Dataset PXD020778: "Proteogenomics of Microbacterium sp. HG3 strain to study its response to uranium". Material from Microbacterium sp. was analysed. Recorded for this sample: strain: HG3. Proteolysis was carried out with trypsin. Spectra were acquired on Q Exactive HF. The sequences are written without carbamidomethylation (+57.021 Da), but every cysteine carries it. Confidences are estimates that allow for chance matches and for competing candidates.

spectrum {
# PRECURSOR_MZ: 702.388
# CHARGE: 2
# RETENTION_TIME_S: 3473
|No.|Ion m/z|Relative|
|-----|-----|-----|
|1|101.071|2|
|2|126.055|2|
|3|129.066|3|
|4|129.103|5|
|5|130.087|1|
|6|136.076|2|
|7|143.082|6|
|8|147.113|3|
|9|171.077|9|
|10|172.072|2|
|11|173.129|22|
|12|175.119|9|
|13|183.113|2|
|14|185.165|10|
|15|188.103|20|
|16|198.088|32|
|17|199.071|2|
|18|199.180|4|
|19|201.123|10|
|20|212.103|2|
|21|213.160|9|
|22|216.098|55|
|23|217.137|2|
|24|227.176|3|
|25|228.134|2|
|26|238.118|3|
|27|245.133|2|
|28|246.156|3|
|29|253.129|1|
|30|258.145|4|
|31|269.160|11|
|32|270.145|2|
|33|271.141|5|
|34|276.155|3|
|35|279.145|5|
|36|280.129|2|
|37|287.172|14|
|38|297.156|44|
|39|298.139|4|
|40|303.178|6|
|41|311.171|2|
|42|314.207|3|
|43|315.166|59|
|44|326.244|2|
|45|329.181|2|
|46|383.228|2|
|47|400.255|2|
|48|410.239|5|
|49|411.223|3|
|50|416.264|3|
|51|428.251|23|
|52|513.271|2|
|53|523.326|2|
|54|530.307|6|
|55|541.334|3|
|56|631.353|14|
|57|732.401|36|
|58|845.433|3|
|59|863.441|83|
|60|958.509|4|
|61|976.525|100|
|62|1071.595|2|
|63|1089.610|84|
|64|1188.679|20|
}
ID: NTVIIMTTNLGAR
Confidence: 0.99
Mods: none
Molecular formula: C59H106N18O19S
Cleavages seen: 11 of 12
Precursor neutral mass: 1402.761 Da
Fragment matches: 175.119 = y1; 246.156 = y2; 303.178 = y3; 416.264 = y4; 530.307 = y5; 631.353 = y6; 732.401 = y7; 863.441 = y8; 976.525 = y9; 1089.610 = y10; 1188.679 = y11; 216.098 = b2; 315.166 = b3; 428.251 = b4; 541.334 = b5; 845.433 = y8-18; 958.509 = y9-18; 1071.595 = y10-18; 198.088 = b2-18; 199.071 = b2-17; 297.156 = b3-18; 298.139 = b3-17; 410.239 = b4-18; 411.223 = b4-17; 523.326 = b5-18; 188.103 = a2; 287.172 = a3; 400.255 = a4; 101.071 = internal-GA-28; 129.066 = internal-GA; 173.129 = internal-TV-28; 183.113 = internal-TV-18; 185.165 = internal-VI-28; 199.180 = internal-II-28; 201.123 = internal-TV; 213.160 = internal-VI; 217.137 = internal-IM-28; 227.176 = internal-II; 228.134 = internal-NL; 245.133 = internal-IM; 311.171 = internal-TNL-18; 314.207 = internal-TVI; 326.244 = internal-VII; 329.181 = internal-TNL